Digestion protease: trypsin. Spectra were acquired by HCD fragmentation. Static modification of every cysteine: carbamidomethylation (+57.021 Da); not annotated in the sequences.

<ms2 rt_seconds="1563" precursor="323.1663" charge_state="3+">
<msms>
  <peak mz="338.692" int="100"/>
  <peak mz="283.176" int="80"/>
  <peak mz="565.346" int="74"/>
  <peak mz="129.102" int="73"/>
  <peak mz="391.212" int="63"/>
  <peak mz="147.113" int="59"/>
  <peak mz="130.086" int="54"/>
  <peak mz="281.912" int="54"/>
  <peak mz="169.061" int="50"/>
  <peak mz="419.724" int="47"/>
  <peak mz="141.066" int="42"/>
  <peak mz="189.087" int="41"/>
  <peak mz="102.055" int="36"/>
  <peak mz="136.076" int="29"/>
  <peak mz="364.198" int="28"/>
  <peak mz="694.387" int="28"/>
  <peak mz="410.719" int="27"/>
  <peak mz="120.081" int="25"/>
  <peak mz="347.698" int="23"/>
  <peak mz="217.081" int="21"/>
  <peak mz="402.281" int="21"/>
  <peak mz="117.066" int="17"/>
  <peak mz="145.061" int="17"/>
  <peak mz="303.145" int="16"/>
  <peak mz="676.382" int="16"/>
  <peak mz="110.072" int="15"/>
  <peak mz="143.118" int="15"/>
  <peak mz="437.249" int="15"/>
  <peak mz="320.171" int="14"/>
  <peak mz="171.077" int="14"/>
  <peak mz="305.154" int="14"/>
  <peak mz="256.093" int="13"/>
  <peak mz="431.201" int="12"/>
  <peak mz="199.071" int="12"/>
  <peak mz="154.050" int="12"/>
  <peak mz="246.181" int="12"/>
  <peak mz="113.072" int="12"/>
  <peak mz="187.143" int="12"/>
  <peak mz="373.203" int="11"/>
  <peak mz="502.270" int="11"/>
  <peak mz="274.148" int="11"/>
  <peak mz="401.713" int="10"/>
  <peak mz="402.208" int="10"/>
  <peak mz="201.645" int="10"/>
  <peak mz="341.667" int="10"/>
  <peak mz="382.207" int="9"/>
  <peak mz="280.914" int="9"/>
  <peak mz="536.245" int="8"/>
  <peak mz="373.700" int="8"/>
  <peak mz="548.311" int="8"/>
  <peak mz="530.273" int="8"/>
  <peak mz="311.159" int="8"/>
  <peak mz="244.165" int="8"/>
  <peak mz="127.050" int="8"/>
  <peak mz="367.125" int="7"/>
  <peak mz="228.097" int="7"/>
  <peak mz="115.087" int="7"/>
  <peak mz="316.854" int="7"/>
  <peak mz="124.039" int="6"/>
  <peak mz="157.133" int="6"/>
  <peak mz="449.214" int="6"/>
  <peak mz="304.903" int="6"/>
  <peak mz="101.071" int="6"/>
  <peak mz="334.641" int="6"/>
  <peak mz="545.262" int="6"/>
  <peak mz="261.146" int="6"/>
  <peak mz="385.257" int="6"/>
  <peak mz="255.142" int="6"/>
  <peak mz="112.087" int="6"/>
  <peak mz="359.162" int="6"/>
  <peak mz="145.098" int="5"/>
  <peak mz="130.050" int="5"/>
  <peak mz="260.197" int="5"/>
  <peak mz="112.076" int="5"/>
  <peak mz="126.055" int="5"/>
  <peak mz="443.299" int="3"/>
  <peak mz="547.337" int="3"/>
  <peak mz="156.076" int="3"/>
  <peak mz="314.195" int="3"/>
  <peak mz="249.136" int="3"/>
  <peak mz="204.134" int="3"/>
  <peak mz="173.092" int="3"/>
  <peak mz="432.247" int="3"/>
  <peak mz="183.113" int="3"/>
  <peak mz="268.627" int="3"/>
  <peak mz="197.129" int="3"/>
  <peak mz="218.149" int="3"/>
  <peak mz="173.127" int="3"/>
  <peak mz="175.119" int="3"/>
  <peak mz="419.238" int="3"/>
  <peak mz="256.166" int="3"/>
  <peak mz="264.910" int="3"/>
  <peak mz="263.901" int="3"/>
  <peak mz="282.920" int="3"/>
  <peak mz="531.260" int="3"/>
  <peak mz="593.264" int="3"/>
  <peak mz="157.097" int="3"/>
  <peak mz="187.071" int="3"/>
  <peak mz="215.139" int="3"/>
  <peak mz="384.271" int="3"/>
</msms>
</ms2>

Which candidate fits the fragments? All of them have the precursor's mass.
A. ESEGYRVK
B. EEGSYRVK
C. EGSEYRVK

Result: C, EGSEYRVK. Number of matched b and y ions: 8 for A, 7 for B and 11 for C.

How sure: confident, 99%
Matched peaks:
a1	102.055
imm(R-NH3)	112.087
GS-CO internal	117.066
GS-H2O internal	127.050
y1-H2O	129.102
y1-NH3	130.086
imm(Y)	136.076
GS internal	145.061
y1	147.113
b2-H2O	169.061
b2	187.071
SE-CO internal	189.087
SE-H2O internal	199.071
y3²⁺	201.645
SE internal	217.081
y2	246.181
b3-H2O	256.093
y6³⁺	261.146
y4²⁺	283.176
YR internal	320.171
y5-H2O²⁺	338.692
y5²⁺	347.698
y6-H2O²⁺	382.207
y3-H2O	384.271
y3-NH3	385.257
y6²⁺	391.212
y3	402.281
y7-H2O²⁺	410.719
YRV internal	419.238
y7²⁺	419.724
EYR-H2O internal	431.201
EYR internal	449.214
SEYR internal	536.245
y4-H2O	547.337
y4	565.346
y5-H2O	676.382
y5	694.387